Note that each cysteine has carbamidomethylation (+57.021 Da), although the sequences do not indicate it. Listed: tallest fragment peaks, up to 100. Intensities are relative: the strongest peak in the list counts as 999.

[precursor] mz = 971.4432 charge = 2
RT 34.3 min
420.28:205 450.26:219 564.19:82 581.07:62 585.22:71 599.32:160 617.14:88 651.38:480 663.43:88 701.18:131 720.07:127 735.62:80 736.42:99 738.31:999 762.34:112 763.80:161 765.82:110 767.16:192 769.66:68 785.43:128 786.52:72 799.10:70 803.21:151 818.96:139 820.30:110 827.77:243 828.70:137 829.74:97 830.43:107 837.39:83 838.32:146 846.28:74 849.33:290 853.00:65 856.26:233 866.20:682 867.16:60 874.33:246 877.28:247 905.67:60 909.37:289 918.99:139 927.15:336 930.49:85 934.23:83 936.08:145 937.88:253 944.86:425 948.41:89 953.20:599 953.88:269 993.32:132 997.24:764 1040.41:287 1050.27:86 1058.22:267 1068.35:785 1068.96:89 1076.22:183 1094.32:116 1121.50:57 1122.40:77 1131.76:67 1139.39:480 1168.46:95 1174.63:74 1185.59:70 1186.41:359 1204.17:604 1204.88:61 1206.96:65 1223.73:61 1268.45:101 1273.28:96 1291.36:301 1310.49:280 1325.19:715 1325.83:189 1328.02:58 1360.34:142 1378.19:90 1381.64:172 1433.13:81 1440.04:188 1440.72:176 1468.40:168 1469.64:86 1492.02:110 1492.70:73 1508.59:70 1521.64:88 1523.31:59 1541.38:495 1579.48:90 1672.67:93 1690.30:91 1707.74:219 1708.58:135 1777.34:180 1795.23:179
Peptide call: STVLTNGEAAMQSSNSESK at M+1
Estimated probability: 85%
Competing matches: none
PTMs: none
Formula: C76H129N23O34S
Calculated mass: 1939.8793 Da
Explained intensity: 38%
Precursor neutral mass: 1940.872 Da (M+1 peak)
Stretches of unproven order: S1-N6, S16-E17, S18-K19
Peak annotations:
450.26  y4
564.19  y5
599.32  b6-NH3
651.38  y6
663.43  y13++
738.31  y7
785.43  b8-NH3
786.52  b8-NH3 isotope
849.33  y8-NH3
856.26  b9-NH3
866.20  y8
867.16  y8 isotope
997.24  y9
1050.27  y10-H2O
1068.35  y10
1121.50  y11-H2O
1122.40  y11-NH3
1139.39  y11
1185.59  b12-H2O
1186.41  b12-NH3
1268.45  y12
1325.19  y13
1707.74  b17
1708.58  b17 isotope

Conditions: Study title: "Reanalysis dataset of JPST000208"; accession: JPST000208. The sample originates from Homo sapiens. Conditions of this sample: material: cultured cells; health: colorectal cancer; mixed cell lines: SW480 (non-metastatic) and SW620 (metastatic). Protease: trypsin. The instrument in this experiment was LTQ Orbitrap Velos. MS2 resolution: low (0.5 m/z tolerance).